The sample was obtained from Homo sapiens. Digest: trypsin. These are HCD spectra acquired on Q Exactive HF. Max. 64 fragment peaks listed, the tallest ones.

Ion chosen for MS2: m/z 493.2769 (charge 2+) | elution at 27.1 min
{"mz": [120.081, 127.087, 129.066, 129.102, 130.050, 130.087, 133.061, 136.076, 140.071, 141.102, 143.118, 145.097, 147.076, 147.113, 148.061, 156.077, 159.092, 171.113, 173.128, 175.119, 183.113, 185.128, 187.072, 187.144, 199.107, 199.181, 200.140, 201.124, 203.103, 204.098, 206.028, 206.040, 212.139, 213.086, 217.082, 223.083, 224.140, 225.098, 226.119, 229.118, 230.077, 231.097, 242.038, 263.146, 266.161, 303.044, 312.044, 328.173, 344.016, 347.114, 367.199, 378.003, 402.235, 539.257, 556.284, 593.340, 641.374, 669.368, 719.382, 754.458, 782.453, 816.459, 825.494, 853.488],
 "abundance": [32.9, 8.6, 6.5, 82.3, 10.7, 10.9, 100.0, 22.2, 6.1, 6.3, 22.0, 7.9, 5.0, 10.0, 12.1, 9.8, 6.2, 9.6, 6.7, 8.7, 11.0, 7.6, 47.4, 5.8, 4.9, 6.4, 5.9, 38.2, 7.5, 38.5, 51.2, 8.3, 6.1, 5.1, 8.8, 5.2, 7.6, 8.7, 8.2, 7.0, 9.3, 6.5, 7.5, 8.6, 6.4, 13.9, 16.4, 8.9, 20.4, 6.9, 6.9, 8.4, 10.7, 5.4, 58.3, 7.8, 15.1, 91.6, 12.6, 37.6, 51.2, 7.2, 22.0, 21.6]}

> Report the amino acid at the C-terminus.
Residue: asparagine (N).

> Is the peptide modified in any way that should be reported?
No, none to report.

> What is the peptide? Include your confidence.
NGRVEIIAN, 98%

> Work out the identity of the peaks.
133.061 is y1; 187.072 is y2-NH3; 204.098 is y2; 328.173 is b3; 539.257 is b5-NH3; 556.284 is b5; 641.374 is a6; 669.368 is b6; 754.458 is a7; 782.453 is b7; 825.494 is a8; 853.488 is b8

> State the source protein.
Endoplasmic reticulum chaperone BiP (HSPA5, P11021), residues 47 to 55.